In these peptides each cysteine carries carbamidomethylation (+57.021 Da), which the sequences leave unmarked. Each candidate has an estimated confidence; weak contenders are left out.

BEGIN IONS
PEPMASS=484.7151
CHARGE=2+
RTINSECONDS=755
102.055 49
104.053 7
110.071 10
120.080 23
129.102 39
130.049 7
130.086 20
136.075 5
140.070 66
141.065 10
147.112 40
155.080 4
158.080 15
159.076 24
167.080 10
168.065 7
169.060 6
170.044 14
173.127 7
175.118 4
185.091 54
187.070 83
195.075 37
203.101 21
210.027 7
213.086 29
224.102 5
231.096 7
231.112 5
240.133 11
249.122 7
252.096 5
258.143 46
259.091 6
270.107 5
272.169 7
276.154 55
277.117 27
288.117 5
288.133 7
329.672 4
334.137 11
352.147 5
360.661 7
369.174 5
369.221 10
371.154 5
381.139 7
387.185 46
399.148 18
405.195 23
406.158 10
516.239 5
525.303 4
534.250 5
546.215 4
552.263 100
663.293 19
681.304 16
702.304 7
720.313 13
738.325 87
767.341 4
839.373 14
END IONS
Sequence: ETGEFEEK
Est. probability: 99%
PTMs: none
Chemical formula: C41H61N9O18
Monoisotopic mass: 967.4135 Da
Precursor error: +2.3 ppm
Explained intensity: 72%
Bond coverage: 7 of 7
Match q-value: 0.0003
From protein: Equistatin (LOC116298417, A0A6P8I4D9)
Measured neutral mass: 967.416 Da
Residues the ladder does not order: none
Labelled peaks: a1 at 102.055, F immonium at 120.080, y1-H2O at 129.102, y1-NH3 at 130.086, internal-TG-H2O at 141.065, y1 at 147.112, internal-TG at 159.076, internal-GE-H2O at 169.060, internal-GE at 187.070, a2 at 203.101, b2-H2O at 213.086, b2 at 231.096, internal-EF-CO at 249.122, y2-H2O at 258.143, internal-EE at 259.091, b3-H2O at 270.107, y2 at 276.154, internal-EF at 277.117, b3 at 288.117, internal-GEF at 334.137, y6-H2O++ at 360.661, y3-H2O at 387.185, b4-H2O at 399.148, y3 at 405.195, internal-EFE at 406.158, y4-H2O at 534.250, b5-H2O at 546.215, y4 at 552.263, y5-H2O at 663.293, y5 at 681.304, y6-H2O at 720.313, y6 at 738.325, y7 at 839.373

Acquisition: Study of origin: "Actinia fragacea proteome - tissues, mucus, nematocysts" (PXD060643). The analysed material came from Actinia fragacea. Proteome survey of the sea anemone Actinia fragacea, comparing the venomous nematocyst extract with four tissues (acrorhagi, tentacles, mesenteric filaments, column) and mucus secretion. Nematocysts were isolated from pooled tentacles of specimen batches, and tissues and mucus were dissected from three specimens, to catalogue toxins, antimicrobial peptides and other bioactive proteins. Proteolysis was carried out with trypsin. Data acquired on Q Exactive HF.